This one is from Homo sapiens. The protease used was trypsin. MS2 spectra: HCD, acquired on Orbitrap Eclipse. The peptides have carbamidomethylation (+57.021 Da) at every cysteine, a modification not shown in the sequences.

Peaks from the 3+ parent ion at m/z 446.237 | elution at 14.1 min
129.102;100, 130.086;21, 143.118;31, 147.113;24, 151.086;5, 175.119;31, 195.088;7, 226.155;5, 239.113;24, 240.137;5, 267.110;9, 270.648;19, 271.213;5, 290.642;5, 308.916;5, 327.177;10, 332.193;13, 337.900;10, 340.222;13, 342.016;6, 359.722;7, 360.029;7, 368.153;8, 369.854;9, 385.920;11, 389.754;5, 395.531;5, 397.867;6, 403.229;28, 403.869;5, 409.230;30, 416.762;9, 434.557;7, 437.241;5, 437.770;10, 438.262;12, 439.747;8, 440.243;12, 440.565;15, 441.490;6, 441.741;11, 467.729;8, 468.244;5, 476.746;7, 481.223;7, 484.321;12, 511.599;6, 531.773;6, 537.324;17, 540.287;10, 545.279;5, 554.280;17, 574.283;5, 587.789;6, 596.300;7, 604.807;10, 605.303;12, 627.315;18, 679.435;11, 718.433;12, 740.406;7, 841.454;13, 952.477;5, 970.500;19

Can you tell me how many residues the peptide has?
Peptide length = 12 residues.

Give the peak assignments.
147.113 is y1 +K | 332.193 is y3 +GQ | 403.229 is y4 +A | 540.287 is y5 +H | 270.648 is y5^2 | 627.315 is y6 +S | 740.406 is y7 +L | 841.454 is y8 +T | 970.500 is y9 +E | 554.280 is y10^2 +H | 369.854 is y10^3 | 604.807 is y11^2 +T | 531.773 is b10^2 | 129.102 is y1-H2O | 130.086 is y1-NH3 | 952.477 is y9-H2O | 476.746 is y9-H2O^2 | 545.279 is y10-H2O^2 | 596.300 is y11-NH3^2 | 290.642 is b5-NH3^2 | 440.565 is prec-NH3^3 | 605.303 is y11^2 isotope

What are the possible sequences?
KTHETLSHAGQK
Confidence: firm